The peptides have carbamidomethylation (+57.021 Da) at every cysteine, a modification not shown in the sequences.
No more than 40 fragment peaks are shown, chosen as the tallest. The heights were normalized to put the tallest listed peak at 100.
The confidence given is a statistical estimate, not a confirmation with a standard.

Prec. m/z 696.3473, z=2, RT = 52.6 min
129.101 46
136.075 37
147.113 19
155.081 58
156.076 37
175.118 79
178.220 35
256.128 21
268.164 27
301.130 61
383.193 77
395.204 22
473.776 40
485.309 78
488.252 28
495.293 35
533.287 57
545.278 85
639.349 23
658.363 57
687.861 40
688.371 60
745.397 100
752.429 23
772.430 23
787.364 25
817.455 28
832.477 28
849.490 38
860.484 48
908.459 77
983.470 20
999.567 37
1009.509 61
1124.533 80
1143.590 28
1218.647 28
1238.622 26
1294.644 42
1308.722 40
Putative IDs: {"PGLDTYSLGGGGAAR": "99%"}
Matched intensity: 46%
Bond coverage: 10 of 14
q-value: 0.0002
Neutral mass: 1390.680 Da
Fragment ions: 175.118 (y(1)); 488.252 (y(6)); 545.278 (y(7)); 658.363 (y(8)); 745.397 (y(9)); 908.459 (y(10)); 1009.509 (y(11)); 1124.533 (y(12)); 1294.644 (y(14)); 155.081 (b(2)); 268.164 (b(3)); 383.193 (b(4)); 136.075 (Imm-Y)

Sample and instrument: The sample material stems from Homo sapiens. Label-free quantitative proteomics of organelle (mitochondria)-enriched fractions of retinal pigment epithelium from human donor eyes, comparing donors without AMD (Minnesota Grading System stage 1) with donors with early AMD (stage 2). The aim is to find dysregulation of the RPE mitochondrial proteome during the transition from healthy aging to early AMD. Conditions of this sample: material: retinal pigment epithelium, organelle-enriched fraction; clinical group: no AMD (Minnesota Grading System stage 1). Protease: trypsin. Source instrument: Orbitrap Fusion Lumos.